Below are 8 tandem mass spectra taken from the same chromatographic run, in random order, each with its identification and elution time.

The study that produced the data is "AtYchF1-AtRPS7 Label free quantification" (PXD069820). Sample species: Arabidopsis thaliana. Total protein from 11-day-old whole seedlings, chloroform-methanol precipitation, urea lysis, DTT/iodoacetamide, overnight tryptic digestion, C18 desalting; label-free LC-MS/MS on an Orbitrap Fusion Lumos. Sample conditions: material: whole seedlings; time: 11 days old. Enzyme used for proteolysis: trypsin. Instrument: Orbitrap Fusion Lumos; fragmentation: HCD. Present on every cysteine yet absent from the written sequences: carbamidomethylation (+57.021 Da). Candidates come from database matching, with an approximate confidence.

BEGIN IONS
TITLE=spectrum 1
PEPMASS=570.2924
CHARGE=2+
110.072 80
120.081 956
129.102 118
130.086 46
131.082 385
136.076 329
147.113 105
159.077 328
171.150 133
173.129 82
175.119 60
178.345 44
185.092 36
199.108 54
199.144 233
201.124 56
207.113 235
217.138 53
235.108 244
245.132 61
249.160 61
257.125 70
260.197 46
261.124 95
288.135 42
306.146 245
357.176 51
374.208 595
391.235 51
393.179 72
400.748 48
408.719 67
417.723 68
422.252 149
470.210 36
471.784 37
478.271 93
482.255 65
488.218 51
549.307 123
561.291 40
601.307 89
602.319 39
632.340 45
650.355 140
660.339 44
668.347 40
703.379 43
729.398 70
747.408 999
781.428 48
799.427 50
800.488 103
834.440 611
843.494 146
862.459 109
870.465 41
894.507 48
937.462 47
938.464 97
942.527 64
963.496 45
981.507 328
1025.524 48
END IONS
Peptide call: SAFSPTASMLK
P(correct): 99%
Alternatives: none close
Assignments:
- immonium F, 120.08
- y1-H2O, 129.10
- y1-NH3, 130.09
- a2, 131.08
- y1, 147.11
- b2, 159.08
- int(SP), 185.09
- int(PT), 199.11
- int(FS-CO), 207.11
- int(ML-CO), 217.14
- int(FS), 235.11
- int(ML), 245.13
- y2, 260.20
- b3-H2O, 288.14
- b3, 306.15
- int(SPTA), 357.18
- y7++, 374.21
- y3, 391.24
- b4, 393.18
- y8-H2O++, 408.72
- y8++, 417.72
- y4, 478.27
- y9-H2O++, 482.26
- int(PTASM), 488.22
- y5, 549.31
- parent-H2O++, 561.29
- int(PTASML), 601.31
- y6-H2O, 632.34
- y6, 650.36
- y7-H2O, 729.40
- y7, 747.41
- y8, 834.44
- y9-H2O, 963.50
- y9, 981.51
Eluted at 32.9 min

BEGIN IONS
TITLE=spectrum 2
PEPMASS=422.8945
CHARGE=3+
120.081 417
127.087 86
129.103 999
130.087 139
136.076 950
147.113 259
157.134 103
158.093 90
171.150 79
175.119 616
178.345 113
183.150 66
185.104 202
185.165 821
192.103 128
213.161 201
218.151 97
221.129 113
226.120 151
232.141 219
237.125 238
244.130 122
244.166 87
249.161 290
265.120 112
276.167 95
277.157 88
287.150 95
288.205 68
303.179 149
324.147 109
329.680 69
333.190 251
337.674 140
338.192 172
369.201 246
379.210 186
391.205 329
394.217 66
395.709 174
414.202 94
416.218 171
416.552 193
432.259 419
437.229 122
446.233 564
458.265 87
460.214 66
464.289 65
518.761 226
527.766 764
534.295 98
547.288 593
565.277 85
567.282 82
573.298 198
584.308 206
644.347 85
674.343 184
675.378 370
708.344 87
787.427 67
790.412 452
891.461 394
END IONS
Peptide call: VLYTDKDVSAR
P(correct): 99%
Alternatives: none close
Assignments:
- immonium Y, 136.08
- y1-NH3, 158.09
- y1, 175.12
- a2, 185.17
- b2, 213.16
- int(YT-CO), 237.13
- int(DK), 244.13
- int(LY-CO), 249.16
- int(YT), 265.12
- int(LY), 277.16
- y6-NH3++, 329.68
- y3, 333.19
- y6++, 338.19
- y7++, 395.71
- y4, 432.26
- y8-H2O++, 437.23
- y8++, 446.23
- y9-H2O++, 518.76
- y9++, 527.77
- y5, 547.29
- y10++, 584.31
- y6, 675.38
- y7, 790.41
- y8, 891.46
Eluted at 15.9 min

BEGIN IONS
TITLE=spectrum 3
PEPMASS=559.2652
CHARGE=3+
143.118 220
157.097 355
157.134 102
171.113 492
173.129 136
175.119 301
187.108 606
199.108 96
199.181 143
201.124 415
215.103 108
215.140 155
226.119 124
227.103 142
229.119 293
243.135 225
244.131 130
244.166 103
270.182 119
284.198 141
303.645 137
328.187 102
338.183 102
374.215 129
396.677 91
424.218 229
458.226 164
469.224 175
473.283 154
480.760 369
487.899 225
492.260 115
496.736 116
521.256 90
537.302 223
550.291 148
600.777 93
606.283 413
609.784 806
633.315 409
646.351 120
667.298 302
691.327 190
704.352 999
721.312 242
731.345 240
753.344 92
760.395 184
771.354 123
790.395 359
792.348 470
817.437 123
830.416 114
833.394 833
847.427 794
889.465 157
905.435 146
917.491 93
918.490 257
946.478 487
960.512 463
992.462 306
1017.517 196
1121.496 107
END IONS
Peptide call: DVKDPESIADHMYR
P(correct): 99%
Alternatives: none close
Assignments:
- y1, 175.12
- a2, 187.11
- b2, 215.10
- y4++, 303.65
- y2, 338.18
- y6++, 396.68
- b4, 458.23
- y3, 469.22
- y12+++, 487.90
- y8++, 496.74
- y10-H2O++, 600.78
- y4, 606.28
- y10++, 609.78
- y11++, 667.30
- y5, 721.31
- y12++, 731.35
- b7-H2O, 753.34
- b7, 771.35
- y6, 792.35
- y7, 905.44
- y8, 992.46
Likely also present: VALEACVQAR (2+), giving b2 171.11, b3 284.20, y3 374.22, y4 473.28, y5 633.32, y6 704.35, y7 833.39, y8 946.48, y9 1017.52
Eluted at 26.9 min

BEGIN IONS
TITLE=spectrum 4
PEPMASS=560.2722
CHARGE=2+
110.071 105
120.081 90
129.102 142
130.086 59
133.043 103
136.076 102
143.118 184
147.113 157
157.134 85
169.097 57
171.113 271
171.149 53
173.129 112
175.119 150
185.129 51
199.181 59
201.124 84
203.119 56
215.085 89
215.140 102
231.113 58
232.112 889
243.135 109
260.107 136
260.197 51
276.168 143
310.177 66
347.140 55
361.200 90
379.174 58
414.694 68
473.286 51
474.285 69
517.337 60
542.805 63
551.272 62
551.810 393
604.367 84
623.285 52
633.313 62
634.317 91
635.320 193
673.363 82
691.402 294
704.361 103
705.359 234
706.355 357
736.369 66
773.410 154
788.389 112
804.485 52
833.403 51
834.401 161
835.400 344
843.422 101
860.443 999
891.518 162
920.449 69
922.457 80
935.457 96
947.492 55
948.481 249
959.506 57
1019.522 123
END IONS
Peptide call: CVSGNQLWR
P(correct): 99%
Alternatives: none close
Assignments:
- a1, 133.04
- y1, 175.12
- a2, 232.11
- b2, 260.11
- b3, 347.14
- y2, 361.20
- y3, 474.29
- parent-H2O++, 551.27
- y6, 773.41
- y7-NH3, 843.42
- y7, 860.44
- y8, 959.51
Eluted at 23.9 min

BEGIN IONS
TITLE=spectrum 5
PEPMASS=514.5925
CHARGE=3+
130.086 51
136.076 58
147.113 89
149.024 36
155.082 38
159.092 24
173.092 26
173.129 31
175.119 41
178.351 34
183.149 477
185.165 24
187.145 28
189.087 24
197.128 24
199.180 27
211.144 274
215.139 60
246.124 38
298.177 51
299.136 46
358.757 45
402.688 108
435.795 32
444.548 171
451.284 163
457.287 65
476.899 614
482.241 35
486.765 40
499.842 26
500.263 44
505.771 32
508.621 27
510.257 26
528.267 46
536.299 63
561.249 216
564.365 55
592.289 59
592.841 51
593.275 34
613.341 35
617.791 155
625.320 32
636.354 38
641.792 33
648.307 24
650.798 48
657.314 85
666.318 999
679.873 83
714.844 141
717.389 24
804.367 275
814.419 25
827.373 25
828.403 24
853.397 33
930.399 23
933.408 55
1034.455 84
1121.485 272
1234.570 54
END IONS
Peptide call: LPPLSTEPDRCEK
P(correct): 99%
Alternatives: none close
Assignments:
- y1-NH3, 130.09
- y1, 147.11
- a2, 183.15
- int(ST), 189.09
- b2, 211.14
- int(PLS), 298.18
- y6++, 402.69
- y11+++, 444.55
- y12+++, 476.90
- int(PLSTE), 528.27
- y9++, 561.25
- y4, 592.29
- y10++, 617.79
- int(PPLSTE), 625.32
- y11-H2O++, 657.31
- y11++, 666.32
- y12++, 714.84
- y6, 804.37
- y7, 933.41
- y8, 1034.46
- y9, 1121.49
- y10, 1234.57
Eluted at 19.1 min

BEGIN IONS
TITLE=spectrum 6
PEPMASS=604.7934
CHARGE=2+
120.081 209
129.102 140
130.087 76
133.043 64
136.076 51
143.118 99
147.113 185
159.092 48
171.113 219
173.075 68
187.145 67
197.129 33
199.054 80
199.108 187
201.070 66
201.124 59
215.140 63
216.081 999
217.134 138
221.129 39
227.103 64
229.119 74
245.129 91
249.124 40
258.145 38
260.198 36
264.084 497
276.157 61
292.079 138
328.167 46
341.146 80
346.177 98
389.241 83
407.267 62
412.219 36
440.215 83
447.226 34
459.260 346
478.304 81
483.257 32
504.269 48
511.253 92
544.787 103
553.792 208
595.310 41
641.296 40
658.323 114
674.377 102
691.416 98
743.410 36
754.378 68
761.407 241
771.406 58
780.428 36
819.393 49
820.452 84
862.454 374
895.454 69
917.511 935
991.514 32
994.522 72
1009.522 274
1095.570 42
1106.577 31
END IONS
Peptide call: CMPENVAFLK
P(correct): 99%
Alternatives: none close
Assignments:
- immonium F, 120.08
- y1-H2O, 129.10
- y1-NH3, 130.09
- a1, 133.04
- y1, 147.11
- y2, 260.20
- a2, 264.08
- b2, 292.08
- int(PEN), 341.15
- y3, 407.27
- int(PENV), 440.22
- y8++, 459.26
- y4, 478.30
- int(PENVA), 511.25
- int(PENVAF), 658.32
- y6, 691.42
- y7, 820.45
- y8, 917.51
Likely also present: TPFTSGLDLEK (2+), giving b2 199.11, y2 276.16, b3 346.18, y3 389.24, b4 447.23, y4 504.27, y6 674.38, y7 761.41, b8 819.39, y8 862.45, y9 1009.52, y10 1106.58
Eluted at 38.1 min

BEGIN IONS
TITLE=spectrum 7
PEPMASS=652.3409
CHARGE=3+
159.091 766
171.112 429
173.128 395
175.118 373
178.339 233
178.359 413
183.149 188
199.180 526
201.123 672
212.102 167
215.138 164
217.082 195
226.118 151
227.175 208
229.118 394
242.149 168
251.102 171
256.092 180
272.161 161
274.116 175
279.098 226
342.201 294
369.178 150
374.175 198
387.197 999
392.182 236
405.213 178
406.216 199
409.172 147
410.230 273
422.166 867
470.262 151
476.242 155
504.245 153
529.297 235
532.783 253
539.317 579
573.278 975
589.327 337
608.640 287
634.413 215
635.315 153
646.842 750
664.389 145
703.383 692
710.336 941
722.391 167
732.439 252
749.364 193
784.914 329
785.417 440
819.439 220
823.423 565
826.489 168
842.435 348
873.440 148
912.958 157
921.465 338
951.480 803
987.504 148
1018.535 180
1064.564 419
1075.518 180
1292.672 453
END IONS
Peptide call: LGTDYIDLLQIHWPDR
P(correct): 99%
Alternatives: none close
Assignments:
- immonium W, 159.09
- b2, 171.11
- y1, 175.12
- int(LL-CO), 199.18
- int(ID-CO), 201.12
- int(TD), 217.08
- int(LL), 227.18
- int(ID), 229.12
- int(LQ), 242.15
- int(DY-CO), 251.10
- b3, 272.16
- int(DY), 279.10
- int(IDL), 342.20
- b4-H2O, 369.18
- y3, 387.20
- int(DYI), 392.18
- int(DLLQ), 470.26
- y7++, 476.24
- y8++, 532.78
- y4, 573.28
- y9++, 589.33
- y10++, 646.84
- y11++, 703.38
- y5, 710.34
- b13++, 784.91
- b13++ isotope, 785.42
- y6, 823.42
- y13++, 842.44
- b8-H2O, 873.44
- y15-NH3++, 912.96
- y15++, 921.47
- y7, 951.48
- y8, 1064.56
- y10, 1292.67
Eluted at 59.1 min

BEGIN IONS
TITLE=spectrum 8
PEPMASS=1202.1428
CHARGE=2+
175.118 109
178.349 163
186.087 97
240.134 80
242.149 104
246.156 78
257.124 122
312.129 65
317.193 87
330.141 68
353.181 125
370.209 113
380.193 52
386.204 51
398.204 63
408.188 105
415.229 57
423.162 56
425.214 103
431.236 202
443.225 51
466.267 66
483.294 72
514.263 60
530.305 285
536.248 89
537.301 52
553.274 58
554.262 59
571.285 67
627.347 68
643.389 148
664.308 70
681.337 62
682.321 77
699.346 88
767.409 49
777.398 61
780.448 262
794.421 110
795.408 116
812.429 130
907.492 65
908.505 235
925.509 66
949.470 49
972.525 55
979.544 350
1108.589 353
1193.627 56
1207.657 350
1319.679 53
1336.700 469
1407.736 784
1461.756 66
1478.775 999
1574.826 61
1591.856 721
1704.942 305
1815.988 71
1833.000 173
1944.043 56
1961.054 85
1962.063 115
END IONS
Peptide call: GQGSIQQLLAAEVEAQHIVNAAR
P(correct): 99%
Alternatives: none close
Assignments:
- y1, 175.12
- b2, 186.09
- int(IQ), 242.15
- y2, 246.16
- int(QQ), 257.12
- b4-H2O, 312.13
- y3, 317.19
- b4, 330.14
- int(IQQ), 370.21
- int(QGSI), 386.20
- a5, 415.23
- b5-H2O, 425.21
- y4, 431.24
- b5, 443.23
- int(IQQL), 483.29
- y5, 530.31
- b6-H2O, 553.27
- b6-NH3, 554.26
- b6, 571.29
- y6, 643.39
- b7-H2O, 681.34
- b7-NH3, 682.32
- b7, 699.35
- y7, 780.45
- b8-H2O, 794.42
- b8-NH3, 795.41
- b8, 812.43
- b9-H2O, 907.49
- y8, 908.51
- b9, 925.51
- y18-NH3++, 972.53
- y9, 979.54
- y10, 1108.59
- parent-NH3++, 1193.63
- y11, 1207.66
- y12-NH3, 1319.68
- y12, 1336.70
- y13, 1407.74
- y14-NH3, 1461.76
- y14, 1478.78
- y15-NH3, 1574.83
- y15, 1591.86
- y16, 1704.94
- y17-NH3, 1815.99
- y17, 1833.00
- y18-NH3, 1944.04
- y18, 1961.05
- y18 isotope, 1962.06
Eluted at 57.2 min